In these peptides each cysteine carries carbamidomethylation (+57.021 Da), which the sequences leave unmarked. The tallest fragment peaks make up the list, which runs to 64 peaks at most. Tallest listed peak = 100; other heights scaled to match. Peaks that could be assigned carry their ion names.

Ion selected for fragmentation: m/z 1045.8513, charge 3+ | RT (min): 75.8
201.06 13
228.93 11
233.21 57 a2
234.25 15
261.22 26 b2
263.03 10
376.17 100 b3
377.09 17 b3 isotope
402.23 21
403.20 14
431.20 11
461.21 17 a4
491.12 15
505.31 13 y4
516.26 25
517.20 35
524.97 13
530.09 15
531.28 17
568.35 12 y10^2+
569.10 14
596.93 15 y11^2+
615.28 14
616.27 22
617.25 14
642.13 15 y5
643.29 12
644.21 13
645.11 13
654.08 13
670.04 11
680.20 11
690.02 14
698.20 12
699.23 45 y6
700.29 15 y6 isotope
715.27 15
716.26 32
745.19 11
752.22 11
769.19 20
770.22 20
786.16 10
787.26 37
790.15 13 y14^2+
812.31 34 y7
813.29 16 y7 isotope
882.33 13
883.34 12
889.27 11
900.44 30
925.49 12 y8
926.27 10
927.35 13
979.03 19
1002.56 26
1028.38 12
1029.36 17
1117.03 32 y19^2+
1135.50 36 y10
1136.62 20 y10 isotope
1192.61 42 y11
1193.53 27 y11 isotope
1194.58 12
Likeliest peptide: IFDIDGNEYIDYVLSWGPLILGHTNDR
Confidence in the match: 90%
PTMs: none | Chemical formula: C144H211N35O44 | Monoisotopic mass: 3134.5349 Da | Share of listed intensity explained: 44% | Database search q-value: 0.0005 | Organism: Bacillus subtilis | Precursor neutral mass: 3134.532 Da | Residues whose order the peaks leave open: I1-F2, I4-E8, Y9-V13, L14-W16, P18-L19, T24-R27

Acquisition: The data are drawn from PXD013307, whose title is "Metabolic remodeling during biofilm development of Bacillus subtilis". Sample species: Bacillus subtilis subsp. subtilis NCIB 3610 = ATCC 6051 = DSM 10. Conditions of this sample: strain: NCIB 3610; material: pellicle biofilm cells; time: 28 h. Cleavage enzyme: trypsin. Fragmentation used: HCD. Fragment masses are of low resolution, good to about 0.5 m/z.